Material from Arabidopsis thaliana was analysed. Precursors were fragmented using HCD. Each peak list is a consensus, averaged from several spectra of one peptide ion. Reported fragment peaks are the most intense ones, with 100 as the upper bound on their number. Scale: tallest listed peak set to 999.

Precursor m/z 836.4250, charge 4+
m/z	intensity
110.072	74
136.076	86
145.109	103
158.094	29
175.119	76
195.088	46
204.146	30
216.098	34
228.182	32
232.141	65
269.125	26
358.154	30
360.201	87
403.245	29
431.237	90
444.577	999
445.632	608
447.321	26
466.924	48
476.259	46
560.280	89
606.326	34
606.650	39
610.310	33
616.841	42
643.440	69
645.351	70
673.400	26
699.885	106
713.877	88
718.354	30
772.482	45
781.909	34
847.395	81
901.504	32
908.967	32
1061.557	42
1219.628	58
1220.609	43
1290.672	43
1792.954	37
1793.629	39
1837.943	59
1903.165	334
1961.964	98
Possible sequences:
  (itraq4)-SQAETGEIK(itraq4)GHYLNATAGTC(cam)EEM(ox)IK(itraq4)R: fairly confident
Mods: an iTRAQ 4-plex tag on the N-terminus, an iTRAQ 4-plex tag on K9, carbamidomethylation on C20, oxidation on M23 and an iTRAQ 4-plex tag on K25
Calculated mass: 3341.6709 Da
Share of listed intensity explained: 36%
From protein: Ribulose bisphosphate carboxylase large chain (rbcL, O03042)
Protein positions: 228-253
Taxon: Arabidopsis thaliana
Residues the ladder does not order: T5-G6, I8-K9, Y12-N14, A15-I24
Interpreted peaks: 145.109 [tag ion], 431.237 [b3], 560.280 [b4], 713.877 [b11 2+], 360.201 [b2], 136.076 [Imm-Y], 847.395 [b7], 175.119 [y1], 110.072 [Imm-H], 645.351 [b10 2+], 643.440 [y4-CH4SO], 232.141 [b1], 1219.628 [y9-CH4SO], 476.259 [b11 3+], 772.482 [y5-CH4SO], 1290.672 [y10-CH4SO], 1061.557 [y7-CH4SO], 616.841 [b9 2+], 606.326 [b14 3+], 908.967 [b14 2+], 718.354 [b6], 204.146 [a1], 358.154 [internal-GHY], 403.245 [a3], 158.094 [y1-NH3], 447.321 [y2]